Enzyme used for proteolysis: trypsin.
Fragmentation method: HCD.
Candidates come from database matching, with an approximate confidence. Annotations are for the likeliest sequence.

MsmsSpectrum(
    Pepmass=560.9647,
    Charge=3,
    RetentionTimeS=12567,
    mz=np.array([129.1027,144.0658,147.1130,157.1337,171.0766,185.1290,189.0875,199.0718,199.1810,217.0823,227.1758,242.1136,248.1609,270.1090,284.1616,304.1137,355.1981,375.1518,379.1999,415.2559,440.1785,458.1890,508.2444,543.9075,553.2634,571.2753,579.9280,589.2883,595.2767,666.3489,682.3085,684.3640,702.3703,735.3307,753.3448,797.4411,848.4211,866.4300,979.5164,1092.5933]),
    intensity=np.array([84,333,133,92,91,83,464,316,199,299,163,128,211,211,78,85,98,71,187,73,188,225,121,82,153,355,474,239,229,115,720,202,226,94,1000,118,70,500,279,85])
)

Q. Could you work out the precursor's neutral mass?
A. 1679.872 Da, the result of (m/z minus 1.00728) times 3.

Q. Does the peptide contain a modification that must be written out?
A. The answer is no.

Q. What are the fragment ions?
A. {"147.1130": "y1", "248.1609": "y2", "379.1999": "y3", "508.2444": "y4", "595.2767": "y5", "682.3085": "y6", "753.3448": "y7", "866.4300": "y8", "979.5164": "y9", "1092.5933": "y10", "217.0823": "b2", "375.1518": "b4", "589.2883": "b6", "702.3703": "b7", "129.1027": "y1-H2O", "735.3307": "y7-H2O", "848.4211": "y8-H2O", "199.0718": "b2-H2O", "270.1090": "b3-H2O", "458.1890": "b5-H2O", "571.2753": "b6-H2O", "684.3640": "b7-H2O", "797.4411": "b8-H2O", "189.0875": "a2", "157.1337": "int LA-CO", "185.1290": "int LA", "199.1810": "int II-CO", "227.1758": "int II", "304.1137": "int SSE", "415.2559": "int STII"}

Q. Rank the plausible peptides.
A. DTASTIILLASSEMTK (99%)